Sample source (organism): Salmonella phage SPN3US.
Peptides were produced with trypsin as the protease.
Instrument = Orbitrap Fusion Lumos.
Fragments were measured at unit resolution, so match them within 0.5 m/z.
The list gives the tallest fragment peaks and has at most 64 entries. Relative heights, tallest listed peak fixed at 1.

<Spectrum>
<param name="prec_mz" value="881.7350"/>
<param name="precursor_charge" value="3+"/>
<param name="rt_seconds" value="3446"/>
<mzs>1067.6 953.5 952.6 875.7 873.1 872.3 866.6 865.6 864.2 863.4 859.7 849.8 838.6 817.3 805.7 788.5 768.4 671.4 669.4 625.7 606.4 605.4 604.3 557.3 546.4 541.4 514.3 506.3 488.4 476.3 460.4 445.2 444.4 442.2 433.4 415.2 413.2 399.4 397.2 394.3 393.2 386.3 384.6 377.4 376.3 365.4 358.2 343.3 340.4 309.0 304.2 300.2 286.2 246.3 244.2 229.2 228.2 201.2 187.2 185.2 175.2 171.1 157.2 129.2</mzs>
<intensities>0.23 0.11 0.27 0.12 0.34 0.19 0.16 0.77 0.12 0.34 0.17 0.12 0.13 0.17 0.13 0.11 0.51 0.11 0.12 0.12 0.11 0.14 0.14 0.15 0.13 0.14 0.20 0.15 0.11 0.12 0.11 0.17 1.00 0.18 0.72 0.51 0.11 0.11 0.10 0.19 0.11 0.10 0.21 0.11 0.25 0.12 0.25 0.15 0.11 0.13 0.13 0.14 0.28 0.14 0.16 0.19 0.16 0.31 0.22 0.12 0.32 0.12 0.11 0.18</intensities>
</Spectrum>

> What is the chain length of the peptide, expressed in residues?
25 residues in total.

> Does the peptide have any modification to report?
Affirmative: carbamidomethylation on C10.

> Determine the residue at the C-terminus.
Arginine [R].

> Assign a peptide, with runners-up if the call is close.
* DLGEVSGESC(cam)QATNQDSPPNIPTAR 99%

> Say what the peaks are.
mz,ion
157.2,y1-H2O
175.2,y1
201.2,a2
228.2,y2-H2O
229.2,b2
246.3,y2
286.2,b3
397.2,b4-H2O
415.2,b4
433.4,y8 2+
444.4,y4
445.2,y4 isotope
514.3,b5
557.3,y5
671.4,y6
768.4,y7
805.7,y15 2+
865.6,y8
866.6,y8 isotope
952.6,y9
953.5,y9 isotope
1067.6,y10

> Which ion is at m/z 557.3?
The identity of the m/z 557.3 peak is y5: the last 5 residues (IPTAR), charge 1+.

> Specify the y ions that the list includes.
y1, y2, y4, y5, y6, y7, y8, y9, y10 and y15.

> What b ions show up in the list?
b2, b3, b4 and b5.